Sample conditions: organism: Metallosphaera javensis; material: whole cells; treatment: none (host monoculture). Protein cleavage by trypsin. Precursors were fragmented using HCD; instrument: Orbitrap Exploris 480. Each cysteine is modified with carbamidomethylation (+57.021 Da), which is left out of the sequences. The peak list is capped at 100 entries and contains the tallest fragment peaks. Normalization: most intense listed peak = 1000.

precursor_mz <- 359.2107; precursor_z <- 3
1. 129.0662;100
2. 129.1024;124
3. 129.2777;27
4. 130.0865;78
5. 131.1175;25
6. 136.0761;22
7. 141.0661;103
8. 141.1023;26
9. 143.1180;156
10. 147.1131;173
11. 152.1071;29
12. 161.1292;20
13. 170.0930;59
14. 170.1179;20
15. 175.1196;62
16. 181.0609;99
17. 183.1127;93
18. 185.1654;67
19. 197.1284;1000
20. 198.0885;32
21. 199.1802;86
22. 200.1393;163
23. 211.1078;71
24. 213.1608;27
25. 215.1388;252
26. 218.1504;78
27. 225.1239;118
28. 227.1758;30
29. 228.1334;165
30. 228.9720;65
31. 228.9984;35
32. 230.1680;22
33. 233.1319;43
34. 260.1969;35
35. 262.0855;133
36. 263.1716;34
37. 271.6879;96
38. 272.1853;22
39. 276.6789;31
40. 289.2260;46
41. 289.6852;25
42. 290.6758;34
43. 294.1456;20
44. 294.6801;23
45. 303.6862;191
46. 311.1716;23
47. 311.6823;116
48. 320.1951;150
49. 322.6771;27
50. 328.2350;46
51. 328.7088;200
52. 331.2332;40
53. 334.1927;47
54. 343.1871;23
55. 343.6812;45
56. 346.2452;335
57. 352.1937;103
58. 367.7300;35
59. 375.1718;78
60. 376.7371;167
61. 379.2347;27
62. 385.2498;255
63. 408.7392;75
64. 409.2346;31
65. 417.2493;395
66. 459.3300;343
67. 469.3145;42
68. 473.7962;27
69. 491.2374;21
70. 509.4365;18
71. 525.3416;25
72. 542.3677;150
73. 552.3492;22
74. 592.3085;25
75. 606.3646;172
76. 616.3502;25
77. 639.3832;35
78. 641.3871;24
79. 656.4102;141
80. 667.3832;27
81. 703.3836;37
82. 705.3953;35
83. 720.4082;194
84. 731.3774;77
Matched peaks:
y1+ +K 147.1131
y2+ +K(me) 289.2260
y3+ +G 346.2452
y4+ +I 459.3300
y4++ 230.1680
y5+ +M(ox) 606.3646
y5++ 303.6862
y6+ +N 720.4082
y7++ +L 417.2493
y8++ +L 473.7962
y1-H2O+ 129.1024
y1-NH3+ 130.0865
y3-H2O+ 328.2350
y5-CH4SO+ 542.3677
y5-CH4SO++ 271.6879
y6-CH4SO+ 656.4102
y6-NH3+ 703.3836
y6-NH3++ 352.1937
y7-CH4SO++ 385.2498
y7-NH3++ 408.7392
b2-H2O+ 225.1239
a2+ 215.1388
int(LNM(ox)) 375.1718
Peptide: ELLNM(ox)IGK(me)K
Confidence: 90%
Next best: none
Formula: C47H86N12O14S
Precursor error: -0.4 ppm
Explained intensity: 44%
Cleavages seen: 8 of 8
Measured neutral mass: 1074.610 Da